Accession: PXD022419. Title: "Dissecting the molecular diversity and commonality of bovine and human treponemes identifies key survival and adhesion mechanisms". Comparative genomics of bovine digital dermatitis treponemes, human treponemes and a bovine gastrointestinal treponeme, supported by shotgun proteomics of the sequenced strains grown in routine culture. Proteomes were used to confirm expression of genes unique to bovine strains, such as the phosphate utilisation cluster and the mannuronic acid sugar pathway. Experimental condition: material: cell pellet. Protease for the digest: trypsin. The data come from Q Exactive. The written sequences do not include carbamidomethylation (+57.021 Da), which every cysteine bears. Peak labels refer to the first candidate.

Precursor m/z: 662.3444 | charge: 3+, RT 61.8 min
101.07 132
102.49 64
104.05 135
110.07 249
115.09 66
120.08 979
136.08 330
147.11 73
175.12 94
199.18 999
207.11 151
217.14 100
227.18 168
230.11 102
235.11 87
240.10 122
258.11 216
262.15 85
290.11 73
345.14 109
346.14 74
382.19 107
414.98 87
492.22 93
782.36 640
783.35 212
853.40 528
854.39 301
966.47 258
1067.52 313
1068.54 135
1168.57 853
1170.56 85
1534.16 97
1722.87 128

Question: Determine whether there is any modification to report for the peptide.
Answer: None to report.

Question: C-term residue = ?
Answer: Arginine (R)

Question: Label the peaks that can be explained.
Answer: 101.07: imm(Q), 110.07: imm(H), 120.08: imm(F), 136.08: imm(Y), 175.12: y1, 199.18: a2, 207.11: SF-CO internal, 227.18: b2, 230.11: QE-CO internal, 235.11: SF internal, 240.10: QE-H2O internal, 258.11: QE internal, 262.15: y2, 345.14: QES internal, 382.19: y3-NH3, 782.36: y6, 853.40: y7, 966.47: y8, 1067.52: y9, 1168.57: y10

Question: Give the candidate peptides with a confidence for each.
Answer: IIQESFVTTLAGYYHSR [99%]

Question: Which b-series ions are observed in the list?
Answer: b2.

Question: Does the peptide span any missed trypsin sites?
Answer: It has none.

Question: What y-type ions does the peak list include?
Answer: y1, y2, y6, y7, y8, y9 and y10.

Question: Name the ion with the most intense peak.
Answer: Peak at m/z 199.18, assigned a2: the first 2 residues (II), charge 1+, minus CO.